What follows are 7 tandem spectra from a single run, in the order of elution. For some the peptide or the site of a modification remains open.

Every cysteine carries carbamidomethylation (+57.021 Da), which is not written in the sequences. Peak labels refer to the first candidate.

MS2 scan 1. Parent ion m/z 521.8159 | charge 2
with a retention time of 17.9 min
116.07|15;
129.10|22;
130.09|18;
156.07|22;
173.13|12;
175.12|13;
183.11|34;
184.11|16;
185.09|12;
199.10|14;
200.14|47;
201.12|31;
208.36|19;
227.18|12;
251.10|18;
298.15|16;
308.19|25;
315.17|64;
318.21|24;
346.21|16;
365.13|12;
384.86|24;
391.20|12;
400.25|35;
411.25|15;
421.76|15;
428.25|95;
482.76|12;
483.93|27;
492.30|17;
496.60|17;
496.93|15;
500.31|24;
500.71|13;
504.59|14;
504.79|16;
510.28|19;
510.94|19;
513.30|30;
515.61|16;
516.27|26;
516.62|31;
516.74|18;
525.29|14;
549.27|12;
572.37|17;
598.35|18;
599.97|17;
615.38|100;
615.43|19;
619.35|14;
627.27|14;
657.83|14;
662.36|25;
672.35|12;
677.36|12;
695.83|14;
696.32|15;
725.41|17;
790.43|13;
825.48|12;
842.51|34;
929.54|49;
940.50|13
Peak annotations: y2 +K[Carbamyl]K 318.21, y5 +PTV 615.38, y5++ 308.19, y7 +NL 842.51, y7++ 421.76, y8 +S 929.54, b2 +IS 201.12, b3 +N 315.17, b4 +L 428.25, b7 +PTV 725.41, y1-H2O 129.10, y1-NH3 130.09, y3-NH3 400.25, y4-H2O 500.31, y5-NH3 598.35, y7-NH3 825.48, b2-H2O 183.11, a2 173.13, parent-NH3++ 513.30
Likeliest peptide: ISNLPTVK[Carbamyl]K [0.85]; else ISNLPTVKK[Carbamyl] [0.05]
Positional isomers that this scan does not fully resolve.
Calculated mass: 1041.6182 Da
Precursor error: -1.0 ppm
Explained intensity: 46%

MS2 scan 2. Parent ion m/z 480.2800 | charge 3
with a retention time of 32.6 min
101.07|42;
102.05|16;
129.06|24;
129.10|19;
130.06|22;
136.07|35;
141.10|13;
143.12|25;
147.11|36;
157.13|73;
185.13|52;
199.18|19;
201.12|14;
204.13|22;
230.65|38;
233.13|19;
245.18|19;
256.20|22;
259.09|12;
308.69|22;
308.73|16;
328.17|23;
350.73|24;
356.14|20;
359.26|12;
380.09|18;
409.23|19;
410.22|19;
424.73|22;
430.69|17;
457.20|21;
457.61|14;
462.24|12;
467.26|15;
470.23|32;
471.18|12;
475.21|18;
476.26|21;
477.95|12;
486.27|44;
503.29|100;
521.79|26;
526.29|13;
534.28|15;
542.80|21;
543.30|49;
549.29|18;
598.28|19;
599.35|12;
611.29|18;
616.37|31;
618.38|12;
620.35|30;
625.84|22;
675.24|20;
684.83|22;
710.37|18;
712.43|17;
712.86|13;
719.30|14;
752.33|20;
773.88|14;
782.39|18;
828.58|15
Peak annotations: y1 +K 147.11, y2 +G 204.13, y4 +QK[Carbamyl] 503.29, y5 +I 616.37, y5++ 308.69, y9++ 542.80, y10++ +L 599.35, b2 +AI 185.13, b7 710.37, y1-H2O 129.10, y4-NH3 486.27, y6-NH3 712.43, y9-NH3++ 534.28, a2 157.13, int(PEE) 356.14, imm. Q 101.07, imm. E 102.05
Likeliest peptide: AIGLPEELIQK[Carbamyl]GK [0.80]; else AIGLPEELIQKGK[Carbamyl] [0.10]
Positional isomers that this scan does not fully resolve.

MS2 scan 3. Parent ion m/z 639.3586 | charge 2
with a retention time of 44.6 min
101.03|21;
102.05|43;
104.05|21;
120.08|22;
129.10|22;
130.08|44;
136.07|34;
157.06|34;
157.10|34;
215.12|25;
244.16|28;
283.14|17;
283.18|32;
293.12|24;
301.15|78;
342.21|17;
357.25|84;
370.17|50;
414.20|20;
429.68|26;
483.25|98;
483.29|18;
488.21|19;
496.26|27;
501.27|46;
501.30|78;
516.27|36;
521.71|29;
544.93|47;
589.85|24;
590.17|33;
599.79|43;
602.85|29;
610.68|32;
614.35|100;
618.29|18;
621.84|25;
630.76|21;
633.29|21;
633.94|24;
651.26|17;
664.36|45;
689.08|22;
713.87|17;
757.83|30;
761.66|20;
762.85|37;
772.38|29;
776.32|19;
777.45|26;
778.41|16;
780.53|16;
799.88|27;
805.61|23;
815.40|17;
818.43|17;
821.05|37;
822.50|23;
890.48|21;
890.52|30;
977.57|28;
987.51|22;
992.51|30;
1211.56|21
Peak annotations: y2 +PK 244.16, y3 +I 357.25, y5 +GS 501.30, y6 +Y 664.36, y7 +L 777.45, y8 +L 890.52, y9 +S 977.57, b1 +[Carbamyl]-G 101.03, b3 +LS 301.15, b5 +SL 501.27, b6 +L 614.35, y1-NH3 130.08, y5-H2O 483.29, b3-H2O 283.14, b4-H2O 370.17, b5-H2O 483.25, imm. Y 136.07
Likeliest peptide: [Carbamyl]-GLSSLLYGSIPK [0.90]
Calculated mass: 1276.7027 Da
Precursor error: -0.0 ppm
Explained intensity: 41%

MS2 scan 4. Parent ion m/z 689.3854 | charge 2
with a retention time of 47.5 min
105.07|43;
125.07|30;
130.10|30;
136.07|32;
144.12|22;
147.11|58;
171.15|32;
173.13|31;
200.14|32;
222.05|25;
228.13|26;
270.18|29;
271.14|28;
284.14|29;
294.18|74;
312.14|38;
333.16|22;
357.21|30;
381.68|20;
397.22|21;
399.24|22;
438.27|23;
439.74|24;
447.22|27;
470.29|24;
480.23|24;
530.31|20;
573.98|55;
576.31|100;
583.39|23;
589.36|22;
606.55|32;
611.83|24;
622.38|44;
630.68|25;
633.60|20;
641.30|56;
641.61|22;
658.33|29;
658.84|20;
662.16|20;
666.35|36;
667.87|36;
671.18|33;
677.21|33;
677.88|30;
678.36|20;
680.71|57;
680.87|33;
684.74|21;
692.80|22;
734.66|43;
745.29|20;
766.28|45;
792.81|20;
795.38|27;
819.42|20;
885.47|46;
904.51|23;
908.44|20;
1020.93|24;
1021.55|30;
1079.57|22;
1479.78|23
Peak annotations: y1 +K 147.11, y2 +F 294.18, y5 +KDE 666.35, y6 +E 795.38, y8 +LL 1021.55, b2 +[Carbamyl]-LL 270.18, b3 +S 357.21, b4 +L 470.29, b5 +L 583.39, parent-NH3++ 680.87
Likeliest peptide: [Carbamyl]-LLSLLEKDEFK [0.80]

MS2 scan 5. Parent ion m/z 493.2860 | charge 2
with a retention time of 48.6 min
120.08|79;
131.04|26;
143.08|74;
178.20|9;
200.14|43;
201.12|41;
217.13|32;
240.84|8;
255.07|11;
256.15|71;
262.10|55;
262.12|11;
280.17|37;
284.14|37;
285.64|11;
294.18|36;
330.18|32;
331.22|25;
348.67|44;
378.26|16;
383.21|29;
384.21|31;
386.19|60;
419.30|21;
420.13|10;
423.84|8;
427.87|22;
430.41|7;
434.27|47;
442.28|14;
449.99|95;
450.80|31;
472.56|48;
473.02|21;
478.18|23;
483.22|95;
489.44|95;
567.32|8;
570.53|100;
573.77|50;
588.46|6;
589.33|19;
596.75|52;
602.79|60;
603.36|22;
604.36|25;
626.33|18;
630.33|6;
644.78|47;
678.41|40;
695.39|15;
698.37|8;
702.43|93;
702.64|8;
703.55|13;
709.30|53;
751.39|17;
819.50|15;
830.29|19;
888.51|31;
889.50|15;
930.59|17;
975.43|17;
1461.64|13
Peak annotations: y5 603.36, y6 +V 702.43, y7 +W 888.51, b2 +PW 284.14, b3 +V 383.21, b5 +LA 567.32, b6 +M 698.37, a2 256.15
Likeliest peptide: PWVLAMIR [0.70]

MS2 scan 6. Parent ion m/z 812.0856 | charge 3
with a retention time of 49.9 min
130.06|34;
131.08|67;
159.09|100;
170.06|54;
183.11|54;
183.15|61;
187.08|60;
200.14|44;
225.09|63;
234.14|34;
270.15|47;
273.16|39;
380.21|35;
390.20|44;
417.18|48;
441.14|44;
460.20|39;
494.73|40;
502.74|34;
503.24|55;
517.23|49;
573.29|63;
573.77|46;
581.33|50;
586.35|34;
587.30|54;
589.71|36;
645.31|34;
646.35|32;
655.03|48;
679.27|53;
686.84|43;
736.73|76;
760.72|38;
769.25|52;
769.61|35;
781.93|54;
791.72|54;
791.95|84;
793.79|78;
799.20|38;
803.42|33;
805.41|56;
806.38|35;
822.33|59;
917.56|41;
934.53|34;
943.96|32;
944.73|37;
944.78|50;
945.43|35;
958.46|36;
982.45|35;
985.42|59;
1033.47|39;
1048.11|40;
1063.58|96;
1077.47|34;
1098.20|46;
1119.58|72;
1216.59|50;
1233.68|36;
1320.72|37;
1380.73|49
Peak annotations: y2 +SK 234.14, y10 1119.58, b7 822.33, b8++ +P 460.20, b10++ +IL 573.29, b11 +A 1216.59, b13++ +VG 686.84
Likeliest peptide: [Carbamyl]-HPDSDLNPILAVGNCTLNLLSK [0.30]

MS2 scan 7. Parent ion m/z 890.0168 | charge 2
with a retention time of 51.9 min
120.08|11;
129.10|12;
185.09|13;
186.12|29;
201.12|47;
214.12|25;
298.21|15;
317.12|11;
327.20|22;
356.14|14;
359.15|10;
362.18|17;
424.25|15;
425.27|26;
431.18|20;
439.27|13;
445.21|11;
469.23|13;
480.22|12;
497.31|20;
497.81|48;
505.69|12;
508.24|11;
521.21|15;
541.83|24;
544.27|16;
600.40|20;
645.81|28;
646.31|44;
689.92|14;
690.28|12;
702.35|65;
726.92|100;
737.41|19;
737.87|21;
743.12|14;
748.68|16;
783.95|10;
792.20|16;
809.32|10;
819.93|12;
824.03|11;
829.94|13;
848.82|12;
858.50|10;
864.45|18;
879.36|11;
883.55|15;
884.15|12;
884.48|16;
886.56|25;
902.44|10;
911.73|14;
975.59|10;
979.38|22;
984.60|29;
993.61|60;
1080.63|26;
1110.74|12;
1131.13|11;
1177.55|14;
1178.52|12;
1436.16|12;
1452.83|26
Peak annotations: y8 883.55, y9 +T 984.60, y13 1452.83, y13++ 726.92, b2 +[Carbamyl]-GL 214.12, b3 +L 327.20, b4 +P 424.25, y1-H2O 129.10, a2 186.12, int(ILA) 298.21, int(PEE) 356.14, int(LTPL) 425.27, int(LPEE) 469.23
Likeliest peptide: [Carbamyl]-GLLPEELTPLILATQK [0.40]

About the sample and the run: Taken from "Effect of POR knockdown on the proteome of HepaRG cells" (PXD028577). Sample from Homo sapiens. Sample conditions: strain: HepaRG; material: differentiated HepaRG cells; genotype: vector control. Proteolytic enzyme: trypsin. MS instrument: 6550 iFunnel Q-TOF LC/MS.